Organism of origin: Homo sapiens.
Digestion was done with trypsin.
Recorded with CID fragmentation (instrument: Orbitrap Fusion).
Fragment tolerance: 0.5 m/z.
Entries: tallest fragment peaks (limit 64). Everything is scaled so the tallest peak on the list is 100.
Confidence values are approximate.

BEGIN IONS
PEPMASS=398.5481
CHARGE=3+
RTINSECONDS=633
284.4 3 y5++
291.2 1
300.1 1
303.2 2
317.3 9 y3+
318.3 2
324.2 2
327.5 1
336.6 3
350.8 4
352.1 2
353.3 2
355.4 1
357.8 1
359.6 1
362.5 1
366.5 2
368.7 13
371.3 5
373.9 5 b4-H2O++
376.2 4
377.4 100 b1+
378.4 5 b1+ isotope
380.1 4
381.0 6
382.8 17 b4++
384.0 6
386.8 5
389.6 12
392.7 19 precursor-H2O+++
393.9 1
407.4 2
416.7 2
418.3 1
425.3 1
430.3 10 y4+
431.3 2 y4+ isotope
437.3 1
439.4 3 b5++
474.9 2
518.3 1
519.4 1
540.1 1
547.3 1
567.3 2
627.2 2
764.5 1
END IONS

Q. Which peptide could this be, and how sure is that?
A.
1. [TMT6plex]-M[Oxidation]YSHIAAR: firm

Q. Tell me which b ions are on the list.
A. b1, b4 and b5.

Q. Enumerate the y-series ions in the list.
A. y3, y4 and y5.

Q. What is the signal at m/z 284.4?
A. For m/z 284.4, the assignment is y5++: the last 5 residues (HIAAR), charge 2+.

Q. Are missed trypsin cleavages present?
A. Zero.